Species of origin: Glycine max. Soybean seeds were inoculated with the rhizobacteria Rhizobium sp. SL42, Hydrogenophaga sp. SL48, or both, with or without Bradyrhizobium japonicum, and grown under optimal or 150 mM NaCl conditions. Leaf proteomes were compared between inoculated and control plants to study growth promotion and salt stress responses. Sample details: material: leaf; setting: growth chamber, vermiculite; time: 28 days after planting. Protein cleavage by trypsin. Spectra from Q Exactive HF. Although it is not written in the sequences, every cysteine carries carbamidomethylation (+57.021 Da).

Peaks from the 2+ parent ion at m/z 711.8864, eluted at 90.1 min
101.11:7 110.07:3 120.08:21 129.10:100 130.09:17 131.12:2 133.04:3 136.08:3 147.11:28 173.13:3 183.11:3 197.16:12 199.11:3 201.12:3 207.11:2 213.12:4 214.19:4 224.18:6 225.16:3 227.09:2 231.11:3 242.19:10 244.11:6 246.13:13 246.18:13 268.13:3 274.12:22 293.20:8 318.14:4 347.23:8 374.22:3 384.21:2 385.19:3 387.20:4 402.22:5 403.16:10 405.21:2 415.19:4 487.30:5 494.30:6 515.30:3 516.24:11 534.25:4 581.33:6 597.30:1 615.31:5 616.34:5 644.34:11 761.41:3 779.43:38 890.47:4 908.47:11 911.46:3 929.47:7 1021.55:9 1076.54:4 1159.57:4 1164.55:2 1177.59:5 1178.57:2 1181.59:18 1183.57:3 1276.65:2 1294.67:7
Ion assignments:
147.11  y1
246.18  y2
347.23  y3
494.30  y4
581.33  y5
779.43  y7
908.47  y8
1021.55  y9
1181.59  y10
1294.67  y11
242.19  b2
402.22  b3
515.30  b4
644.34  b5
929.47  b8
1076.54  b9
1177.59  b10
1276.65  b11
129.10  y1-H2O
130.09  y1-NH3
761.41  y7-H2O
890.47  y8-H2O
1164.55  y10-NH3
224.18  b2-H2O
225.16  b2-NH3
384.21  b3-H2O
385.19  b3-NH3
911.46  b8-H2O
1159.57  b10-H2O
101.11  a1
214.19  a2
374.22  a3
487.30  a4
616.34  a5
173.13  int. TV-CO
183.11  int. TV-H2O
199.11  int. PT
201.12  int. TV
246.13  int. LC-CO
274.12  int. LC
387.20  int. LCL
403.16  int. CLE
516.24  int. LCLE
534.25  int. PTSFT
120.08  imm. F
133.04  imm. C(cam)
Assignment: KLCLEPTSFTVK, secure
Modified residues: only the fixed ones; Formula: C64H107N15O19S; Monoisotopic mass: 1421.7588 Da; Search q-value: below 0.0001